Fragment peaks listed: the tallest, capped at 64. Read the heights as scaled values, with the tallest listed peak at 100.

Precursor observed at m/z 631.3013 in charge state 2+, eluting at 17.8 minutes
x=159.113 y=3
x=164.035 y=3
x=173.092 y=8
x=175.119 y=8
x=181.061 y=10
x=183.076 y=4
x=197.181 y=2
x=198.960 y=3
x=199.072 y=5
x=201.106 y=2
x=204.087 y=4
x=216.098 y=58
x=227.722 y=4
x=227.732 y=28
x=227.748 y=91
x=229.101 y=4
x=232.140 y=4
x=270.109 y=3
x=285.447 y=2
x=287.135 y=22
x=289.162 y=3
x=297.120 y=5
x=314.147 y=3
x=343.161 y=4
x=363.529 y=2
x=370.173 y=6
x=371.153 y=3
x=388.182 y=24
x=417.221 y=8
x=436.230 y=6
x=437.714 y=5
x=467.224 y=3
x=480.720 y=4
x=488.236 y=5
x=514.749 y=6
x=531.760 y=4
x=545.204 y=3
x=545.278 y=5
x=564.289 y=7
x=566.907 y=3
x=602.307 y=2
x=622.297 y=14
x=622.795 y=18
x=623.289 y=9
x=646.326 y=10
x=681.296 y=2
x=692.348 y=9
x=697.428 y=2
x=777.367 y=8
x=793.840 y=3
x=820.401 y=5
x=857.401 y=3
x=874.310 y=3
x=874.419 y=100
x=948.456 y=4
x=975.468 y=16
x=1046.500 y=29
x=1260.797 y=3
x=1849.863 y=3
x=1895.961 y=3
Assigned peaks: 173.092 is int AT, 175.119 is y1, 199.072 is b2-NH3, 201.106 is int PM-CO, 216.098 is b2, 229.101 is int PM, 232.140 is y2, 270.109 is b3-NH3, 287.135 is b3, 314.147 is int QGQ, 370.173 is b4-H2O, 371.153 is b4-NH3, 388.182 is b4, 417.221 is y4, 437.714 is y8(2+), 467.224 is b5-H2O, 488.236 is y9(2+), 514.749 is y10-H2O(2+), 545.278 is y5, 622.297 is p-H2O(2+), 622.795 is p-H2O(2+) 13C, 646.326 is y6, 777.367 is y7, 874.419 is y8, 975.468 is y9, 1046.500 is y10
Best match: SQATPMTQGQGR (confidence 0.99)
Mass error: -0.0 ppm | Matched intensity: 60% | Termini: one end was not made by the enzyme | Residues the ladder does not order: S1-Q2, G9-Q10

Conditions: Digestion: trypsin. The peptide ions were fragmented by HCD.